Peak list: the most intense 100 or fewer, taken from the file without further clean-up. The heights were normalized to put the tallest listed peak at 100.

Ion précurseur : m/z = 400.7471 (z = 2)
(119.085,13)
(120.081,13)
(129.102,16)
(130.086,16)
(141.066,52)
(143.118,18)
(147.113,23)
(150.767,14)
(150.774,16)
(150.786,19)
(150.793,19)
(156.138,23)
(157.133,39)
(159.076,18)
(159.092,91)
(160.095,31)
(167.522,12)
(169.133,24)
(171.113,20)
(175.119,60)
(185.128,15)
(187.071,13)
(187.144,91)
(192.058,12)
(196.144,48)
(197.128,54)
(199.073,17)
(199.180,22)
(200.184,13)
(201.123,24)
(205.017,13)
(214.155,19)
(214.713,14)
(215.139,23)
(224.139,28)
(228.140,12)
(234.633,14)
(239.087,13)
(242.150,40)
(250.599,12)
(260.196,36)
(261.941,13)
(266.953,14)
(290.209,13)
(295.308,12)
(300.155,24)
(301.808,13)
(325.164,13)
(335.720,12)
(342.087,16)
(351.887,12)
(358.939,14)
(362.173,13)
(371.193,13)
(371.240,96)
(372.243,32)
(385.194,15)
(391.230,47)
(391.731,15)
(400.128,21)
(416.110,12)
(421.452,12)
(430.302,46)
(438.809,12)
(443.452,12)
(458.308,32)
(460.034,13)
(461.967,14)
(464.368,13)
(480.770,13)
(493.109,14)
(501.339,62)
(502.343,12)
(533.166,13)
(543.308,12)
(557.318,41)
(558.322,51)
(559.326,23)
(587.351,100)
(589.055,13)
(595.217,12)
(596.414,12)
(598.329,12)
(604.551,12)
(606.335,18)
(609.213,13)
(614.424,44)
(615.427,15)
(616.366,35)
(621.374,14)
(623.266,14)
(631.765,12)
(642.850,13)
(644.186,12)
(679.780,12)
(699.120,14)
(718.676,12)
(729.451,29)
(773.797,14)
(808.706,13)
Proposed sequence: ADLAAVLK (high)
Theoretical neutral mass: 799.4804 Da
Measured neutral mass: 799.480 Da
Order not shown by the fragments: A5-V6
Peak annotations: 129.102 y1-H2O | 130.086 y1-NH3 | 147.113 y1 | 159.076 a2 | 187.071 b2 | 260.196 y2 | 300.155 b3 | 371.193 b4 | 430.302 y4 | 501.339 y5 | 502.343 y5 13C | 614.424 y6 | 615.427 y6 13C | 729.451 y7

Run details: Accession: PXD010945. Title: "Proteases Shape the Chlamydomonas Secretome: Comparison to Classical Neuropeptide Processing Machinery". The biological material was derived from Chlamydomonas reinhardtii. Sample details: material: soluble secretome of mating gametes; extract: SDS-PAGE gel slice, tryptic digest. Proteins were digested with trypsin. The instrument used was Orbitrap Fusion.